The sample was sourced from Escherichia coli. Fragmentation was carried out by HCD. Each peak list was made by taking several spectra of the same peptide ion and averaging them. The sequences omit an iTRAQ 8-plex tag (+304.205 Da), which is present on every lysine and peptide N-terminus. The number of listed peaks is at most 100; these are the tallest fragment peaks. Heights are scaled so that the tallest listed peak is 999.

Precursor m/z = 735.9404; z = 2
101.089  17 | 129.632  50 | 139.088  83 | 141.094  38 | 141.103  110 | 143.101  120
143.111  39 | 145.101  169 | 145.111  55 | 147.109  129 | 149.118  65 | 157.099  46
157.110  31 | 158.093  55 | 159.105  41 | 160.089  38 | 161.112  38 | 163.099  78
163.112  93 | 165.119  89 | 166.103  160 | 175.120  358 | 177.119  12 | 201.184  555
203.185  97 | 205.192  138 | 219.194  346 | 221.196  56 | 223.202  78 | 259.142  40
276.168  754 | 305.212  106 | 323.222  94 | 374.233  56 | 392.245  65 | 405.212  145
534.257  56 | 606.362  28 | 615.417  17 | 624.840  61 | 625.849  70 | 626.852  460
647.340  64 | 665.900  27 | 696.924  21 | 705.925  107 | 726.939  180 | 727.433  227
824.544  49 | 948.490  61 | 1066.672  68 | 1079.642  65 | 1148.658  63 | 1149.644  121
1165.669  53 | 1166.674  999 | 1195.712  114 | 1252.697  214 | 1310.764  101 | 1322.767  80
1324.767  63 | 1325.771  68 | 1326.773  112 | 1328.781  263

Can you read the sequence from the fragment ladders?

A neutral mass of 1469.866 Da follows from the precursor at m/z 735.9404 with charge 2+.

y ions read from the C-terminal end; the starting point is water plus a proton (19.018):
y1 175.120: +156.102 = R
y2 276.168: +101.048 = T
y3 405.212: +129.044 = E
y4 534.257: +129.045 = E
y5 647.340: +113.083 = L/I
y6 1079.642: +432.302 = K(+304.21)
From the final y ion to the full peptide (MH+): 391.23 = S with the terminal +304.21

From the N-terminus, the b series, with one proton (1.007) as its origin:
b1 392.245: +391.238 = S with the terminal +304.21
b2 824.544: +432.299 = K(+304.21)
b4 1066.672: +242.128 = perhaps E + L/I (order unknown)
b5 1195.712: +129.040 = E
Taking water and the last b ion from MH+ leaves 257.15 = perhaps R + T (order unknown)

With a calculated mass of 1469.866 Da, SKIEETR is the matched peptide. Caveat: nothing in these steps tells L from I.

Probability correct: 0.99
Identified fragments: y1 +R (175.12); y2 +T (276.17); y3 +E (405.21); y4 +E (534.26); y5 +I (647.34); y6 +K (1079.64); b1 +S (392.25); b2 +K (824.54); b4 +IE (1066.67); b5 +E (1195.71); y1-18 (157.11); y1-17 (158.09); y2-17 (259.14); parent-18^2+ (726.94); parent-17^2+ (727.43); whole tag (305.21)